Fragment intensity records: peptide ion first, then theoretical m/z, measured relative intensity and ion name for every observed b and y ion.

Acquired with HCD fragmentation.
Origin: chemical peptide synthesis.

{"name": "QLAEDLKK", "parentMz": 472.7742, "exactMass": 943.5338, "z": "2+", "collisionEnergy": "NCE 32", "ms2": [[147.113, 350, "y1"], [242.150, 100, "b2"], [275.208, 230, "y2"], [313.187, 20, "b3"], [316.684, 30, "y5^2"], [352.203, 220, "y6^2"], [388.292, 300, "y3"], [408.745, 30, "y7^2"], [503.319, 340, "y4"], [632.361, 320, "y5"], [703.398, 1000, "y6"], [816.483, 100, "y7"]]}

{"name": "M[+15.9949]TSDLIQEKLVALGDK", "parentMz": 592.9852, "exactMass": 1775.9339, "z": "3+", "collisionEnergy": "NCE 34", "ms2": [[147.113, 490, "y1"], [249.090, 410, "b2"], [252.145, 10, "y5^2"], [262.140, 270, "y2"], [319.161, 780, "y3"], [336.122, 20, "b3"], [358.221, 10, "y7^2"], [422.269, 110, "y8^2"], [432.245, 490, "y4"], [451.149, 120, "b4"], [486.790, 70, "y9^2"], [503.282, 1000, "y5"], [550.819, 280, "y10^2"], [564.233, 90, "b5"], [602.351, 710, "y6"], [607.361, 700, "y11^2"], [663.903, 550, "y12^2"], [677.317, 30, "b6"], [715.435, 690, "y7"], [721.417, 410, "y13^2"], [729.897, 150, "b13^2"], [764.933, 810, "y14^2"], [805.376, 20, "b7"], [815.457, 200, "y15^2"], [843.530, 360, "y8"], [934.419, 10, "b8"], [972.572, 420, "y9"], [1100.631, 450, "y10"], [1213.715, 130, "y11"]]}

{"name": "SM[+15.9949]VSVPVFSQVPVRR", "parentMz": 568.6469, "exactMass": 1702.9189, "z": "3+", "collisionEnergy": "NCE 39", "ms2": [[175.119, 240, "y1"], [235.075, 520, "b2"], [264.174, 20, "y4^2"], [334.143, 80, "b3"], [421.175, 20, "b4"], [421.254, 30, "y7^2"], [494.788, 100, "y8^2"], [527.341, 120, "y4"], [544.322, 50, "y9^2"], [592.849, 1000, "y10^2"], [626.410, 30, "y5"], [642.383, 120, "y11^2"], [685.899, 290, "y12^2"], [716.365, 20, "b7"], [735.433, 260, "y13^2"], [754.468, 20, "y6"], [841.500, 50, "y7"], [988.569, 60, "y8"], [1087.637, 20, "y9"], [1184.690, 50, "y10"]]}

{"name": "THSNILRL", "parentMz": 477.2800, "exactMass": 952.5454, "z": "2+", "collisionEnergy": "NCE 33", "ms2": [[132.102, 90, "y1"], [239.114, 530, "b2"], [288.203, 30, "y2"], [326.146, 50, "b3"], [401.287, 60, "y3"], [411.733, 80, "b7^2"], [426.756, 270, "y7^2"], [440.189, 20, "b4"], [514.371, 40, "y4"], [628.414, 200, "y5"], [715.446, 1000, "y6"]]}

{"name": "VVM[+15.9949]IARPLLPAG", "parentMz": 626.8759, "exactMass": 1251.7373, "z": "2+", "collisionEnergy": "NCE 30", "ms2": [[147.076, 10, "y2"], [199.144, 130, "b2"], [244.129, 1000, "y3"], [343.705, 20, "b6^2"], [346.180, 170, "b3"], [357.213, 50, "y4"], [392.231, 10, "b7^2"], [448.773, 40, "b8^2"], [459.264, 10, "b4"], [505.315, 30, "b9^2"], [553.841, 10, "b10^2"], [567.350, 20, "y6"], [686.402, 50, "b6"], [723.451, 50, "y7"], [794.488, 150, "y8"], [896.539, 80, "b8"], [907.572, 170, "y9"], [1009.623, 490, "b9"], [1054.608, 140, "y10"]]}

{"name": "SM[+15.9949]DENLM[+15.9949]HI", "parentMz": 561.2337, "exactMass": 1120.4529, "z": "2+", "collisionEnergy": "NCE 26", "ms2": [[132.102, 60, "y1"], [235.075, 460, "b2"], [269.161, 190, "y2"], [322.165, 40, "y5^2"], [350.102, 140, "b3"], [416.196, 160, "y3"], [479.144, 100, "b4"], [495.686, 90, "b8^2"], [517.718, 150, "y8^2"], [593.187, 50, "b5"], [643.323, 220, "y5"], [772.366, 140, "y6"], [887.393, 1000, "y7"]]}

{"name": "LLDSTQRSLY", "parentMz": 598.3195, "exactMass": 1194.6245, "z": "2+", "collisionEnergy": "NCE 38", "ms2": [[182.081, 230, "y1"], [227.175, 210, "b2"], [295.165, 30, "y2"], [342.202, 60, "b3"], [429.234, 10, "b4"], [538.298, 110, "y4"], [666.357, 110, "y5"], [767.405, 170, "y6"], [814.442, 30, "b7"], [854.437, 650, "y7"], [901.474, 70, "b8"], [969.464, 1000, "y8"], [1082.548, 190, "y9"]]}